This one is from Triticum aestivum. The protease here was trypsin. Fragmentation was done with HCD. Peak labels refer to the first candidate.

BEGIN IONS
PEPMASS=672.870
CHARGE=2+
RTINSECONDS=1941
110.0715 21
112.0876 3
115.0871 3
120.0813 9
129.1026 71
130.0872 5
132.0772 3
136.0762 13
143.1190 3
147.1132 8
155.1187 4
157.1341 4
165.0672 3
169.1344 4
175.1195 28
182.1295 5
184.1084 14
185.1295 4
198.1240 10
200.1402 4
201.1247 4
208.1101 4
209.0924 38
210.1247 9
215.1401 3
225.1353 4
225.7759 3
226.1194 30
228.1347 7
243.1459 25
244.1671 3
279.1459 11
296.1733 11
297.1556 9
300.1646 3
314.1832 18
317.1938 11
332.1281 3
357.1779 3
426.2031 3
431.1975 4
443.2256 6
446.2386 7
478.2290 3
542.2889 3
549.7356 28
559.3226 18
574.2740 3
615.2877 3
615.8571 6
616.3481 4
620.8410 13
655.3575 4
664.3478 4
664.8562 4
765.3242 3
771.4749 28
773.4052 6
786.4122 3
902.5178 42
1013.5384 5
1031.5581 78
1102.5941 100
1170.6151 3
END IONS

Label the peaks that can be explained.
112.09 (immonium R-NH3), 175.12 (y1), 200.14 (int KA), 225.14 (b2-H2O), 226.12 (b2-NH3), 243.15 (b2), 296.17 (b3-H2O), 297.16 (b3-NH3), 300.16 (y3-NH3), 314.18 (b3), 317.19 (y3), 332.13 (int AEM), 426.20 (b4-NH3), 431.20 (int AEMV), 443.23 (b4), 446.24 (y4), 542.29 (y5-NH3), 559.32 (y5), 771.47 (y7), 786.41 (b7), 902.52 (y8), 1013.54 (y9-H2O), 1031.56 (y9), 1102.59 (y10), 1170.62 (b11)

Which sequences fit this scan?
NKAEMVILEAAR [99%]

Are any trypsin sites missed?
Cleavage did not occur after K2; the total is 1.